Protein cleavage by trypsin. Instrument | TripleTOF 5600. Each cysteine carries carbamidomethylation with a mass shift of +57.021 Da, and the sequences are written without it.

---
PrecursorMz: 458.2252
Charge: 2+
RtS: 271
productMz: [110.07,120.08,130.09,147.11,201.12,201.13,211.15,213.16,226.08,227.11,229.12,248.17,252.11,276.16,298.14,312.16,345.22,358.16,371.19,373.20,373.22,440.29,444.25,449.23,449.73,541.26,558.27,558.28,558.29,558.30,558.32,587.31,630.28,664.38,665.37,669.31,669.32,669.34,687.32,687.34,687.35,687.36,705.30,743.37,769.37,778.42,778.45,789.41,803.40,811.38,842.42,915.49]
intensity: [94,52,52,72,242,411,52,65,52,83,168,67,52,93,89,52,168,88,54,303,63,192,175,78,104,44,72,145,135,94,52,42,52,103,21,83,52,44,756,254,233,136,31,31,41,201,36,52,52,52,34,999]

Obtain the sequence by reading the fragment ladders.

The precursor at m/z 458.2252 with charge 2+ has a neutral mass of 914.436 Da.

y ions in order from the C-terminus, measured from water plus a proton (19.018):
y1 147.11: +128.09 = K
y2 276.16: +129.05 = E
y3 373.20: +97.04 = P
y4 444.25: +71.05 = A
y5 558.29: +114.04 = N
y6 687.32: +129.03 = E
Interval from the last y ion to the full peptide (MH+): 228.12 = maybe D + L/I, or E + V; order not shown

b ions, from the N-terminus, starting at a proton (1.007):
b2 229.12: +228.11 = maybe D + L/I, or E + V, or M + P; order not shown
b3 358.16: +129.04 = E

From these steps alone: [228.11 Da]ENAPEK.

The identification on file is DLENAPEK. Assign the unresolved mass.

228.11 = DL (calculated 228.111)
Peptide mass: 914.435 Da (calculated).

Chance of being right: 99%
Peak identities:
130.09	y1-NH3
147.11	y1
229.12	b2
276.16	y2
298.14	int APE
358.16	b3
373.20	y3
444.25	y4
449.23	precursor-H2O^2
541.26	y5-NH3
558.29	y5
669.32	y6-H2O
687.32	y6